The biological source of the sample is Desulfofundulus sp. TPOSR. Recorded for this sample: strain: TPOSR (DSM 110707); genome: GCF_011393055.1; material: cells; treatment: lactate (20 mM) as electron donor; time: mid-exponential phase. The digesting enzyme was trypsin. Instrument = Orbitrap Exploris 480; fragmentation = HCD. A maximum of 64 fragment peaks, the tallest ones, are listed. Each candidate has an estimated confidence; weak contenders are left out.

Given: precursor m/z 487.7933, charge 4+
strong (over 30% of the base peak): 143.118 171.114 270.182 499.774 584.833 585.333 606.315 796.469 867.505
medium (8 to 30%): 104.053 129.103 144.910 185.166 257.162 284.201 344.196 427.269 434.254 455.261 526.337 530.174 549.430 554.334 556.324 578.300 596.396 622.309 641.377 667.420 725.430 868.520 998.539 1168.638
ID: AVVLGGGIIGLMAAEALHKK
Probability correct: 99%
Other contenders: none close
PTMs: none
Molecular formula: C88H154N24O23S
Calculated monoisotopic mass: 1947.1339 Da
Error: +5.2 ppm
Share of listed intensity explained: 75%
Backbone bonds with an ion: 11 of 19
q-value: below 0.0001
Neutral mass: 1947.144 Da
Order not fixed by the main ion series: A1-V2, L4-G7, A16-K20
Marked peaks: y5 = 596.396, y6 = 725.430, y7 = 796.469, y8 = 867.505, y8²⁺ = 434.254, y9 = 998.539, y9²⁺ = 499.774, y10²⁺ = 556.324, y11 = 1168.638, y11²⁺ = 584.833, y12²⁺ = 641.377, b2 = 171.114, b3 = 270.182, b7 = 554.334, b8 = 667.420, y1-H2O = 129.103, a2 = 143.118, a7 = 526.337, imm M = 104.053, y11²⁺+i = 585.333